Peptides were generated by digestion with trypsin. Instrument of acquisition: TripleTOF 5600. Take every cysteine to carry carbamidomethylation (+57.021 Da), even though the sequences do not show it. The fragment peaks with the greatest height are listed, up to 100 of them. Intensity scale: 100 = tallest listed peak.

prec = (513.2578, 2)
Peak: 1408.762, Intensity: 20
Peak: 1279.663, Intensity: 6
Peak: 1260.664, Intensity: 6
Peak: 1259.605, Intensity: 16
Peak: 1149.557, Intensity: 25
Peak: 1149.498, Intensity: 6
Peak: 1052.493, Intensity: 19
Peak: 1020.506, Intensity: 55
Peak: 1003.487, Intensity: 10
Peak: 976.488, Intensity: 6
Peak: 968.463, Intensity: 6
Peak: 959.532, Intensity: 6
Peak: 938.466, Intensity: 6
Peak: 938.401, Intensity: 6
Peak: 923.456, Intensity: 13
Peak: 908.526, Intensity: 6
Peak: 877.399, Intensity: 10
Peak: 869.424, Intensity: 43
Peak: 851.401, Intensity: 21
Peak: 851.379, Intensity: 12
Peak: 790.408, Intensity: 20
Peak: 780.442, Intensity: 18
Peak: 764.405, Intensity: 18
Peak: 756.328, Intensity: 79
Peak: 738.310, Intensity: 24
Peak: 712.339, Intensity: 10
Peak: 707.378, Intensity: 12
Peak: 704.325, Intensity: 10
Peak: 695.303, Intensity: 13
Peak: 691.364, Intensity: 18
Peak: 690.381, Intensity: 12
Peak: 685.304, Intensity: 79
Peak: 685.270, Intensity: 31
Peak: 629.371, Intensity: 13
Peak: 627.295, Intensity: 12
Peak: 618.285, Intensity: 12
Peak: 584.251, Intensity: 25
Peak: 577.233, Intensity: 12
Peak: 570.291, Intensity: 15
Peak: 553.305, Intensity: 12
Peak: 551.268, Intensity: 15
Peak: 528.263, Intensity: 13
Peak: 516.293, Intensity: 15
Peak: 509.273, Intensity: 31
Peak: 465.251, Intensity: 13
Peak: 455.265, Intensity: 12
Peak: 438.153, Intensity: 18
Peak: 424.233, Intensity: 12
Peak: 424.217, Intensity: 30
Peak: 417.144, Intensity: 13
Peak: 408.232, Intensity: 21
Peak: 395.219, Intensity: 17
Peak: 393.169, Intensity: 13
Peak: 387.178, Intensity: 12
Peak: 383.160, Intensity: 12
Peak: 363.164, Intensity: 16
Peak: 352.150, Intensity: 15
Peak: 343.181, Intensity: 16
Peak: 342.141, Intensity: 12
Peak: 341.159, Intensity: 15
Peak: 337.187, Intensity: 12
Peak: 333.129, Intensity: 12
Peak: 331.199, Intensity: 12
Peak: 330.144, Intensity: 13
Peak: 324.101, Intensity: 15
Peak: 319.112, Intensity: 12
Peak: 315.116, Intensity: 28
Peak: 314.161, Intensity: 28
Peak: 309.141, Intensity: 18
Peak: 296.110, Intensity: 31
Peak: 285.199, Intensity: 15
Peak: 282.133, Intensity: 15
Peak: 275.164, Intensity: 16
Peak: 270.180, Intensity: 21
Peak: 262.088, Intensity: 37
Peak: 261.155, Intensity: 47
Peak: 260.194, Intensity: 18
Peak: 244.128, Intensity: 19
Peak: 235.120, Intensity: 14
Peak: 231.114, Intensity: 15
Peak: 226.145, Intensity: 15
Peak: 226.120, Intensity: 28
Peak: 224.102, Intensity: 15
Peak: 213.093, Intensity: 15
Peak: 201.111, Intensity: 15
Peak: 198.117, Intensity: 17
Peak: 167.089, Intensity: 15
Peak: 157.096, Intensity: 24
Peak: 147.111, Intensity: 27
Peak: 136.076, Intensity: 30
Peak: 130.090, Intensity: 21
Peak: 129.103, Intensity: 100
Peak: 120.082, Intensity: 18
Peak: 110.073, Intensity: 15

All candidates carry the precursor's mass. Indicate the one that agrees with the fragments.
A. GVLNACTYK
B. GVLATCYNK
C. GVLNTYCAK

Option B: GVLATCYNK. Matched b and y fragment ions: 6 for A, 9 for B and 5 for C.

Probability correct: 99%
Marked peaks:
a2 129.103
immonium Y 136.076
y1 147.111
b2 157.096
y2-NH3 244.128
y2 261.155
b3 270.180
y3 424.217
y4 584.251
y5 685.304
y6-H2O 738.310
y6 756.328
y7-H2O 851.401
y7 869.424